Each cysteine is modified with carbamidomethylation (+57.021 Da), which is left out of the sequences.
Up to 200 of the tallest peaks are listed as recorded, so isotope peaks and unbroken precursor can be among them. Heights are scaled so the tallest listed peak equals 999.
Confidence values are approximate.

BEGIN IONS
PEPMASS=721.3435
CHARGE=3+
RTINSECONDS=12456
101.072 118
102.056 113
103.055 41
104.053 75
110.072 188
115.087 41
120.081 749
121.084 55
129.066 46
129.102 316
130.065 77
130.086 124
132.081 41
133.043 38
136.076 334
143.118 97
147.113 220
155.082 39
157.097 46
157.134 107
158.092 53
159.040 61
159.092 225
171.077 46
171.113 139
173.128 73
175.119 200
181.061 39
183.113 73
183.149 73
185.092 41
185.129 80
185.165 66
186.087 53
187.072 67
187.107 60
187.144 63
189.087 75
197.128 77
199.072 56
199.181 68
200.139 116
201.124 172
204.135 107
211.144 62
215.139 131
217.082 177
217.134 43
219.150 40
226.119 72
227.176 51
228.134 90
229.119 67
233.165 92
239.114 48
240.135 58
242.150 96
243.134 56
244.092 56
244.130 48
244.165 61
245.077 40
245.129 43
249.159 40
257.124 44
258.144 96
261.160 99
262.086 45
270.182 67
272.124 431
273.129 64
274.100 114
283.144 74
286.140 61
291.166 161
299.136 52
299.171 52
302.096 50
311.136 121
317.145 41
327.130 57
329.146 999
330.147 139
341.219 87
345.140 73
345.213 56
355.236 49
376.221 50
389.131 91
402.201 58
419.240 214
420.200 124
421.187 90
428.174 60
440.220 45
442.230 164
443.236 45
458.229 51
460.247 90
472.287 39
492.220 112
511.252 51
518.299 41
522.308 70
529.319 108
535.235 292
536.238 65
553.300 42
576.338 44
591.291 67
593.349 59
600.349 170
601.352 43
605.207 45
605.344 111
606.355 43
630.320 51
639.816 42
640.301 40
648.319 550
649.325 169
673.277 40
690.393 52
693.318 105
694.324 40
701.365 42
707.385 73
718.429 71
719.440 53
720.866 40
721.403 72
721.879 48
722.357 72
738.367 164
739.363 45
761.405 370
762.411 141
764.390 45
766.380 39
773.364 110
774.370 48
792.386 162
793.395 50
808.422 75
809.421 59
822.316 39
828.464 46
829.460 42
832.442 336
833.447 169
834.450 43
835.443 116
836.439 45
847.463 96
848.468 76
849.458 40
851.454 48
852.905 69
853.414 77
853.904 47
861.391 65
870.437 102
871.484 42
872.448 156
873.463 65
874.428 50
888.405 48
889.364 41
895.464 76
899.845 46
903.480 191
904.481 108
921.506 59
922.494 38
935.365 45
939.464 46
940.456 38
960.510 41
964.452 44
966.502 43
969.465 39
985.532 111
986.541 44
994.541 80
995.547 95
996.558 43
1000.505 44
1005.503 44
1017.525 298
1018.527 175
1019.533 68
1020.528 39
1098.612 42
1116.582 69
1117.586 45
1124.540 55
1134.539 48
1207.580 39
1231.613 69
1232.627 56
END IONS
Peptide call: [Carbamyl]-DLGLSESGEDVNAAILDESGK
Estimated probability: 99%
Alternative assignments: none
Mods: carbamylation on the N-terminus
Error: +3.0 ppm
Intensity explained: 36%
Bond coverage: 15 of 20
From protein: Protein disulfide-isomerase A4 (PDIA4, P13667)
Residues: 464-484
Organism: Homo sapiens
Precursor neutral mass: 2161.009 Da
Order taken from the database: S5-E9, D17-E18
Annotation:
147.11  y1
204.14  y2
291.17  y3
535.24  y5
648.32  y6
761.41  y7
832.44  y8
903.48  y9
1017.53  y10
1116.58  y11
1231.61  y12
159.04  b1
272.12  b2
329.15  b3
442.23  b4
129.10  y1-H2O
130.09  y1-NH3
187.11  y2-NH3
402.20  y4-H2O
311.14  b3-H2O
511.25  b5-H2O
244.13  a2
240.14  internal GLS-H2O
257.12  internal NAA
258.14  internal GLS
302.10  internal GED
389.13  internal SGED
102.06  E immonium
273.13  b2 iso1
330.15  b3 iso1
443.24  b4 iso1
536.24  y5 iso1
649.33  y6 iso1
762.41  y7 iso1
833.45  y8 iso1
834.45  y8 iso2
904.48  y9 iso1
1018.53  y10 iso1
1019.53  y10 iso2
1020.53  y10 iso3
1117.59  y11 iso1
1232.63  y12 iso1

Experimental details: The origin of the sample is Homo sapiens. Conditions of this sample: material: cell line; strain: KURAMOCHI. Proteolysis was carried out with trypsin. Fragmentation type: HCD.